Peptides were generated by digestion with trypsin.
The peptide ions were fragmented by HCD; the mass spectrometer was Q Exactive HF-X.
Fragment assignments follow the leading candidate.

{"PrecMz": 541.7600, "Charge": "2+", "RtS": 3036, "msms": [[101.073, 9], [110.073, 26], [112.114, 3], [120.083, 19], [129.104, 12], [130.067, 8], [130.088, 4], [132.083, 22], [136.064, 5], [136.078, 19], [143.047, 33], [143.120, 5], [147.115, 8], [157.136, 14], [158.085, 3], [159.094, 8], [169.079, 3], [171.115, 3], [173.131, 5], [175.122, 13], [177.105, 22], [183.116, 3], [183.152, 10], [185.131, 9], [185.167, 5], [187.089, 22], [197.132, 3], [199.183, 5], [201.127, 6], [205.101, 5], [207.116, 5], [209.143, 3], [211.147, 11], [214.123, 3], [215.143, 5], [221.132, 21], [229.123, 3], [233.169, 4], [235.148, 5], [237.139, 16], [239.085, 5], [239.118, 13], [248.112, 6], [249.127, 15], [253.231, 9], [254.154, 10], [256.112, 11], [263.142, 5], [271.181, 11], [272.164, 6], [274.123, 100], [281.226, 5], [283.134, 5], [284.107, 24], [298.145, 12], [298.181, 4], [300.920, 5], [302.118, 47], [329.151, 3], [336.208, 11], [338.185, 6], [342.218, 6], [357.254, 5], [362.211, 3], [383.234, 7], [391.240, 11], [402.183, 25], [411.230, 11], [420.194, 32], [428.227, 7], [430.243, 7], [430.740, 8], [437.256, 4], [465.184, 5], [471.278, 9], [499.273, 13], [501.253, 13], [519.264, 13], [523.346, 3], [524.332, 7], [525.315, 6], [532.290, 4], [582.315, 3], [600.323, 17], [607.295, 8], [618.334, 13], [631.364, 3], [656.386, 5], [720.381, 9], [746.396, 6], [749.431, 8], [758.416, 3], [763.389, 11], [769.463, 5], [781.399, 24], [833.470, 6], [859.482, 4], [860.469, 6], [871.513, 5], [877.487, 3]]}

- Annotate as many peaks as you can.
  imm. H 110.073, imm. Y 136.078, imm. W 159.094, a2 274.123, y2 283.134, b2-H2O 284.107, b2 302.118, internal VVH 336.208, internal VHT 338.185, internal YVV 362.211, y3-H2O 402.183, y3 420.194, internal VVHT 437.256, b3 465.184, internal YVVH 499.273, y4-H2O 501.253, y4 519.264, y5-H2O 600.323, y5 618.334, y6-H2O 763.389, y6 781.399

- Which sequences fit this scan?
  1) DWYVVHTY | 98%